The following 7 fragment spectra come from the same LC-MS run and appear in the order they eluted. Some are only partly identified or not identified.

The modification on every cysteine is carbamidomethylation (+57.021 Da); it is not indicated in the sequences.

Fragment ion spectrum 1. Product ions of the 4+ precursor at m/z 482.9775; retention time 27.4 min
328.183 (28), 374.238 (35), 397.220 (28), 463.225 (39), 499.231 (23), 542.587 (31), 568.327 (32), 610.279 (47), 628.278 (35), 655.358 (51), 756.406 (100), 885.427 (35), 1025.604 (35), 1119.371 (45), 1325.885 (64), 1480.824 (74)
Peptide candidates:
#1 DGIETHLM(ox)METSGHGAVK, 0.50
#2 DGIETHLMM(ox)ETSGHGAVK, 0.40
Positional isomers that this scan does not fully resolve.
Explained peaks for the first candidate:
mz,ion
328.183,y7^2+
374.238,y4
568.327,y6
655.358,y7
756.406,y8

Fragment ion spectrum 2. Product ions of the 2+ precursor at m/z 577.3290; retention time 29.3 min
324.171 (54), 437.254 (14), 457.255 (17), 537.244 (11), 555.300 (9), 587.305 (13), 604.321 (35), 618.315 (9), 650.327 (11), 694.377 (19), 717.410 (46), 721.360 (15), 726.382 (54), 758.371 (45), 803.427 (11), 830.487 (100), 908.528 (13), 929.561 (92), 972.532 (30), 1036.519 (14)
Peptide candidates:
#1 SHVLLFPGGAR, 0.99
Monoisotopic mass: 1152.6404 Da
Bonds covered: 5 of 10
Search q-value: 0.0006
Order not shown by the fragments: S1-H2, P7-R11
Explained peaks:
mz,ion
324.171,b3
437.254,b4
457.255,y5
587.305,y6-NH3
604.321,y6
717.410,y7
830.487,y8
929.561,y9

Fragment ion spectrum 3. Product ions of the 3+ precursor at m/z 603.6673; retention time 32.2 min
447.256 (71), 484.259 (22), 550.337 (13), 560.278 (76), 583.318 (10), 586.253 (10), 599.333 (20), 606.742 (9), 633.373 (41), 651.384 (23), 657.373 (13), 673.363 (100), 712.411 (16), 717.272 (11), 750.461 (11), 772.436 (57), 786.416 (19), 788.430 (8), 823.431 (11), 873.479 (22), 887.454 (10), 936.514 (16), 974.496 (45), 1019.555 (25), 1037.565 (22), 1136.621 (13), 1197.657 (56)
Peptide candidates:
#1 GSEIPKPNLTVLDAQAR, 0.90
Monoisotopic mass: 1807.9792 Da
Bonds covered: 6 of 16
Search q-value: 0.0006
Order not shown by the fragments: G1-K6, P7-N8, D13-R17
Explained peaks:
mz,ion
550.337,internal PKPNL
560.278,y5
599.333,y11^2+
651.384,internal PKPNLT
673.363,y6
772.436,y7
823.431,b8
873.479,y8
936.514,b9
1019.555,b10-H2O
1037.565,b10
1136.621,b11
1197.657,y11

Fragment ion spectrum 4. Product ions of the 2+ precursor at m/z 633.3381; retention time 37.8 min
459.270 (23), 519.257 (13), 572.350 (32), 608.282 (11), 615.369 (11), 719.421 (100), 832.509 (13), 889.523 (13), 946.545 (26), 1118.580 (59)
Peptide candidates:
#1 FGDGGIFIGNLR, 0.99
Monoisotopic mass: 1264.6564 Da
Bonds covered: 7 of 11
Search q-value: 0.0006
Order not shown by the fragments: G2-D3, G9-R12
Explained peaks:
mz,ion
459.270,y4
572.350,y5
719.421,y6
832.509,y7
889.523,y8
946.545,y9
1118.580,y11

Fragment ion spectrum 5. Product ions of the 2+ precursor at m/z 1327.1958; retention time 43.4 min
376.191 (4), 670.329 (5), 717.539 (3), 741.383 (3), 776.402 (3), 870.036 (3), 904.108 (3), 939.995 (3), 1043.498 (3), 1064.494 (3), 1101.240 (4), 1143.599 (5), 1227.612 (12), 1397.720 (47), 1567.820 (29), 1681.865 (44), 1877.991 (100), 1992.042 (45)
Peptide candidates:
#1 VLTGQYNPVNGIGLANTSLAFFSNR, 0.90
Monoisotopic mass: 2652.3660 Da
Bonds covered: 9 of 24
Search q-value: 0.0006
Order not shown by the fragments: V1-Y6, P8-V9, G13-L14, A15-A20, S23-R25
Explained peaks:
mz,ion
376.191,y3
670.329,y5
776.402,b7
1143.599,b11
1227.612,y11
1397.720,y13
1567.820,y15
1681.865,y16
1877.991,y18
1992.042,y19

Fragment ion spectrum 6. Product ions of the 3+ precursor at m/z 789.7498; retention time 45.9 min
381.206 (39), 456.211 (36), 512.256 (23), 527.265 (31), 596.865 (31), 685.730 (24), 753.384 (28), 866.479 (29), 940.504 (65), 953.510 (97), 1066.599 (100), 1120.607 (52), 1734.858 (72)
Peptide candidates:
#1 TVTDAPPFNASSIISLQLMFSK, 0.90
Monoisotopic mass: 2366.2192 Da
Bonds covered: 7 of 21
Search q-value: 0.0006
Order not shown by the fragments: T1-A5, P6-I13, Q17-L18, F20-K22
Explained peaks:
mz,ion
381.206,y3
512.256,y4
753.384,y6
866.479,y7
940.504,y17^2+
953.510,y8
1066.599,y9

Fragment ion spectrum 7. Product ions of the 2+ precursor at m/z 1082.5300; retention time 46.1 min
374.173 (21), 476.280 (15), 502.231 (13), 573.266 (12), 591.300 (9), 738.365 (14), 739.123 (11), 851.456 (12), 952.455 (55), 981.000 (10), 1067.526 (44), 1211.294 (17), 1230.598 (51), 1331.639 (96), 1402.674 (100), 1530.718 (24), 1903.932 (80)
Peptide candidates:
#1 IFPEFQATYSELFDSLEK, 0.99
Monoisotopic mass: 2163.0412 Da
Bonds covered: 10 of 17
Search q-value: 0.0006
Order not shown by the fragments: I1-F2, P3-F5, S10-E11, S15-K18
Explained peaks:
mz,ion
374.173,internal FPE
476.280,y4
502.231,internal PEFQ
573.266,internal PEFQA
591.300,y5
738.365,y6
851.456,y7
952.455,y16^2+
1067.526,y9
1230.598,y10
1331.639,y11
1402.674,y12
1530.718,y13
1903.932,y16

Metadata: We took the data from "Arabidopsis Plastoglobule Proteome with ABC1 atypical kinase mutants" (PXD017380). This one is from Arabidopsis thaliana. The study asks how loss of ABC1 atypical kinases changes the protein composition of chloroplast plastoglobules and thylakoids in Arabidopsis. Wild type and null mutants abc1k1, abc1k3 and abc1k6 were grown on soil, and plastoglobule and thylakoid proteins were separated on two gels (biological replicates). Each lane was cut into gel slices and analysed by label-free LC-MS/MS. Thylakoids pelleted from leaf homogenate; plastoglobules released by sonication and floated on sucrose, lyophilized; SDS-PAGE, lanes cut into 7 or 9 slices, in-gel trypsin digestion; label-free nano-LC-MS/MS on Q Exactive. The sample: strain: Col-0; time: 2.5 weeks growth; medium: soil, 16 hour photoperiod. Peptides were produced with trypsin as the protease. Data acquired on Q Exactive.